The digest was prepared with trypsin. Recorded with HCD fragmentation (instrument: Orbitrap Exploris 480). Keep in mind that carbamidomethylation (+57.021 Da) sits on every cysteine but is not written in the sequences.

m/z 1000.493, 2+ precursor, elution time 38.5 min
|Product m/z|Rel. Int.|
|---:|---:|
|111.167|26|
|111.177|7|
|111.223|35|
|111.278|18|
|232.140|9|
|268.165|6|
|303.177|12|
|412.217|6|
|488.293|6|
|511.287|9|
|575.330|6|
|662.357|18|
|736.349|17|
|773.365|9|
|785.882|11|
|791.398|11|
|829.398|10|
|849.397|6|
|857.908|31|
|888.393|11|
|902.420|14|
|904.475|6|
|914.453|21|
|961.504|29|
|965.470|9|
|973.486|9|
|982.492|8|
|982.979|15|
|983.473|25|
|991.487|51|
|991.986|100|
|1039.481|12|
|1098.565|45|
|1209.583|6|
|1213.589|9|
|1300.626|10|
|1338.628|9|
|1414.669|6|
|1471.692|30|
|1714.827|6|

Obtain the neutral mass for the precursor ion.
1998.971 Da = 2 × (m/z − 1.00728).

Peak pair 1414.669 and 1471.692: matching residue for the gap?
The gap amounts to 57.023; the matching residue is glycine (G) at residue mass 57.021.

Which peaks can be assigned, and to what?
232.14 → y2 +GR
303.18 → y3 +A
488.29 → y5 +GK
575.33 → y6 +S
662.36 → y7 +S
791.40 → y8 +E
904.48 → y9 +L
961.50 → y10 +G
1098.57 → y11 +H
1213.59 → y12 +D
1300.63 → y13 +S
1414.67 → y14 +N
1471.69 → y15 +G
736.35 → y15^2
785.88 → y16^2 +V
829.40 → y17^2 +S
1714.83 → y18 +G
857.91 → y18^2
914.45 → y19^2 +I
902.42 → b10
1039.48 → b11 +H
1209.58 → b13 +GL
1338.63 → b14 +E
849.40 → b18^2
268.17 → b3-H2O
412.22 → b5-H2O
511.29 → b6-H2O
991.49 → p-H2O^2
991.99 → p-NH3^2

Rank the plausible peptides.
ATIGSVGNSDHGLESSGKAGR
Estimated confidence: 99%